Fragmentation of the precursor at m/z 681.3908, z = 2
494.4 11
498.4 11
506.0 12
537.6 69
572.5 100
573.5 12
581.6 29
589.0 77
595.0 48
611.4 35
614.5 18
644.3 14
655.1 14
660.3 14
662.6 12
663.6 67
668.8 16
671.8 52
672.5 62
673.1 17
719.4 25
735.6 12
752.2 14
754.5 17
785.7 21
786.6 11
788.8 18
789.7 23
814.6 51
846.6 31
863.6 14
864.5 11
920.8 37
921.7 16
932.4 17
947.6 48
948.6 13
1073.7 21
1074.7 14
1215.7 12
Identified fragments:
parent-H2O++	672.5
y8	947.6
y7	846.6
y10++	581.6
y8 isotope	948.6
b11	1215.7
b5-H2O	498.4
Candidates:
#1 LSTLTC[Carbamidomethyl]LDVLVK 90%
PTMs: carbamidomethylation on C6
Formula: C60H108N14O19S
Explained intensity: 18%
Bonds covered: 4 of 11
Order taken from the database: L1-S2, T3-L4, C6-V11

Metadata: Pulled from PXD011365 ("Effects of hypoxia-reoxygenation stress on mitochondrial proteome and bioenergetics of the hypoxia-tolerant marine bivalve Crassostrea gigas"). The sample under study is from Magallana gigas. Digested with trypsin. MS2 resolution: low (0.5 m/z tolerance).